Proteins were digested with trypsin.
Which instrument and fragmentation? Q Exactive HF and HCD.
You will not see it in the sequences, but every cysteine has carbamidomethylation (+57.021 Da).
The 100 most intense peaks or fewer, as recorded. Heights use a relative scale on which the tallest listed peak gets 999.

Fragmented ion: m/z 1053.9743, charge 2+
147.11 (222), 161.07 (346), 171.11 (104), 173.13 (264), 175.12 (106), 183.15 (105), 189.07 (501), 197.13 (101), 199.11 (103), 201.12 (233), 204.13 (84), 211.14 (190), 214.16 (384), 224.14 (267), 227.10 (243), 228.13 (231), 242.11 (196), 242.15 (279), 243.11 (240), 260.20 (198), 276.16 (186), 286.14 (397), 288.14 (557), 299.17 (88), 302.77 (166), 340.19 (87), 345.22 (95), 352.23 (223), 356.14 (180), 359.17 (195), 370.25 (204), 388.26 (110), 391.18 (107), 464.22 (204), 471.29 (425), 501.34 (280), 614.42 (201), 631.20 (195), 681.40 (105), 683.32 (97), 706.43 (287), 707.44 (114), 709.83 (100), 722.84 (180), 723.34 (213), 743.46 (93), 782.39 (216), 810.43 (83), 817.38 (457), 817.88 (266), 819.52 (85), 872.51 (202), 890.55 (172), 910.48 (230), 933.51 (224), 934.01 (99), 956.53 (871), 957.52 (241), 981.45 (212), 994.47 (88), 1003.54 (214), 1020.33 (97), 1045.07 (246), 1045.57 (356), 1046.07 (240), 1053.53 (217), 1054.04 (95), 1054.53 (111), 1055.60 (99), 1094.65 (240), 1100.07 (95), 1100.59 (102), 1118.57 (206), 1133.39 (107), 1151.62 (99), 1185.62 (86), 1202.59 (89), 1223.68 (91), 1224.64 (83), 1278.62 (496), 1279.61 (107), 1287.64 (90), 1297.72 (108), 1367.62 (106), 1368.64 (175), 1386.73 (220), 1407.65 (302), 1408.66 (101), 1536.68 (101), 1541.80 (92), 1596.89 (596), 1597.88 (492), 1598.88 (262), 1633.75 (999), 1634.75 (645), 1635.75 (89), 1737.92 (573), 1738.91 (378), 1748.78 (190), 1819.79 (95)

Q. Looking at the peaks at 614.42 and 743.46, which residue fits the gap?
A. A residue mass of 129.04, that of glutamate (E), matches the observed gap of 129.04.

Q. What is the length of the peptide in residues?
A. It has 18 residues.

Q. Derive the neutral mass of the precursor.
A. 2105.934 Da, which is the difference m/z − 1.00728 multiplied by 2.

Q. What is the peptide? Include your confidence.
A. {"GMVADPEECDMEELLQLK": "99%"}

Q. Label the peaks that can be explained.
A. 147.11 y1; 161.07 a2; 189.07 b2; 260.20 y2; 286.14 int. VAD; 288.14 b3; 356.14 int. PEE; 359.17 b4; 370.25 y3-H2O; 388.26 y3; 501.34 y4; 614.42 y5; 631.20 int. PEECD; 743.46 y6; 817.38 y13++; 817.88 y13++ iso1; 872.51 y7; 1003.54 y8; 1118.57 y9; 1278.62 y10; 1407.65 y11; 1408.66 y11 iso1; 1536.68 y12; 1633.75 y13; 1634.75 y13 iso1; 1635.75 y13 iso2; 1748.78 y14; 1819.79 y15

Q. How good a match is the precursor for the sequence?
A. The m/z calculates to 1053.9732, so the error is +1.0 ppm.